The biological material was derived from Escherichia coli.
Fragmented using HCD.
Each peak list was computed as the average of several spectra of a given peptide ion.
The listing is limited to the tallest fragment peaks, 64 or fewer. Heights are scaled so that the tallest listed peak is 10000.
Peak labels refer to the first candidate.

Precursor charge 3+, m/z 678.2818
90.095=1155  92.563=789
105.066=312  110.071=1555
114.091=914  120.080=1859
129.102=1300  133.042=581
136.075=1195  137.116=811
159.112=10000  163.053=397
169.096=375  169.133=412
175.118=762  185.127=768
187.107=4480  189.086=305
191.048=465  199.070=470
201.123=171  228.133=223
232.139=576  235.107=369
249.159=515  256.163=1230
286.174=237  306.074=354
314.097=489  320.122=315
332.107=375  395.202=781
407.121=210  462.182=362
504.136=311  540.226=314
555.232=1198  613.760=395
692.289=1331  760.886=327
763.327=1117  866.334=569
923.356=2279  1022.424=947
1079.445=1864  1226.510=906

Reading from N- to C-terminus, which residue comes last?
R, that is, arginine.

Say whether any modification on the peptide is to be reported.
Yes, this peptide carries carbamidomethylation on C12 and carbamidomethylation on C15.

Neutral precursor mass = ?
Multiplying (m/z − 1.00728) by 3 gives a neutral mass of 2031.824 Da.

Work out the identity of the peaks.
175.118	y_1
232.139	y_2
395.202	y_3
555.232	y_4
763.327	y_6
923.356	y_7
462.182	y_7 2+
1022.424	y_8
1079.445	y_9
540.226	y_9 2+
1226.510	y_10
613.760	y_10 2+
187.107	b_2
286.174	b_3
692.289	b_7
169.096	b_2-H2O
159.112	a_2
163.053	internal-SC-CO
191.048	internal-SC
306.074	internal-SCD
314.097	internal-DTD-H2O
320.122	internal-DFG
332.107	internal-DTD
407.121	internal-SCDT
110.071	imm H
120.080	imm F
133.042	imm C(cam)
136.075	imm Y

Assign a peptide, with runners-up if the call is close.
SVVSCDTDFGVC(cam)AHC(cam)YGR (prob. 99%)

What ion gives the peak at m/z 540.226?
m/z 540.226 is assigned as y_9 2+, that is, the last 9 residues (GVCAHCYGR), charge 2+.

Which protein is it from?
DNA-directed RNA polymerase subunit beta' (rpoC, P0A8T7), residues 884 to 901.